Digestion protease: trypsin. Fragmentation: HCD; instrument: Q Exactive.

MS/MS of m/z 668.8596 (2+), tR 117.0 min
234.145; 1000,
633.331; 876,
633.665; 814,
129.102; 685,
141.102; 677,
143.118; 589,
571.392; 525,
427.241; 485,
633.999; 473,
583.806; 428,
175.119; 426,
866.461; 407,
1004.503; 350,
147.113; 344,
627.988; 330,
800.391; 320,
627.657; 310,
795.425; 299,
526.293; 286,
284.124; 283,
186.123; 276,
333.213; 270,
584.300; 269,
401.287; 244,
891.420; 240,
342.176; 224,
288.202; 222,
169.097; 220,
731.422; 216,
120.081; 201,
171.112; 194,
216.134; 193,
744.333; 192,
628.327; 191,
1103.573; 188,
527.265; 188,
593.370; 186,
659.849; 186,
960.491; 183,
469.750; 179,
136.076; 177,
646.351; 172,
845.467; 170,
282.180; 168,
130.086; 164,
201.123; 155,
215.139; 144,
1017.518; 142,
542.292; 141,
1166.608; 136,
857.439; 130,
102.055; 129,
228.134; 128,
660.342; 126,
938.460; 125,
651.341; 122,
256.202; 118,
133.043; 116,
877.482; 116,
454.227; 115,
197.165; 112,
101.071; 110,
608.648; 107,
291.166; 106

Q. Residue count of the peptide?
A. It contains 12 residues.

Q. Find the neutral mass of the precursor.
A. In daltons, 1335.705, from (m/z − 1.00728) × 2.

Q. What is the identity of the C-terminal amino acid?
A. That is lysine (K).

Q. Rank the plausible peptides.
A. GIDK(+57.02)ASDFLVSK
Assignment confidence: very likely, 90%
Close rivals: n/a

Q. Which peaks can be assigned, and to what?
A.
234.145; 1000 y2,
633.331; 876 unassigned,
633.665; 814 unassigned,
129.102; 685 y1-18,
141.102; 677 unassigned,
143.118; 589 a2,
571.392; 525 unassigned,
427.241; 485 unassigned,
633.999; 473 unassigned,
583.806; 428 y10(2+),
175.119; 426 unassigned,
866.461; 407 y8,
1004.503; 350 b9,
147.113; 344 y1,
627.988; 330 unassigned,
800.391; 320 unassigned,
627.657; 310 unassigned,
795.425; 299 y7,
526.293; 286 y9(2+),
284.124; 283 unassigned,
186.123; 276 unassigned,
333.213; 270 y3,
584.300; 269 unassigned,
401.287; 244 unassigned,
891.420; 240 b8,
342.176; 224 unassigned,
288.202; 222 unassigned,
169.097; 220 unassigned,
731.422; 216 unassigned,
120.081; 201 F immonium,
171.112; 194 b2,
216.134; 193 y2-18,
744.333; 192 unassigned,
628.327; 191 unassigned,
1103.573; 188 b10,
527.265; 188 unassigned,
593.370; 186 y5,
659.849; 186 precursor-18(2+),
960.491; 183 unassigned,
469.750; 179 unassigned,
136.076; 177 unassigned,
646.351; 172 unassigned,
845.467; 170 unassigned,
282.180; 168 unassigned,
130.086; 164 y1-17,
201.123; 155 unassigned,
215.139; 144 unassigned,
1017.518; 142 unassigned,
542.292; 141 b5,
1166.608; 136 y10,
857.439; 130 unassigned,
102.055; 129 unassigned,
228.134; 128 unassigned,
660.342; 126 precursor-17(2+),
938.460; 125 unassigned,
651.341; 122 unassigned,
256.202; 118 unassigned,
133.043; 116 unassigned,
877.482; 116 unassigned,
454.227; 115 b4-17,
197.165; 112 unassigned,
101.071; 110 unassigned,
608.648; 107 unassigned,
291.166; 106 unassigned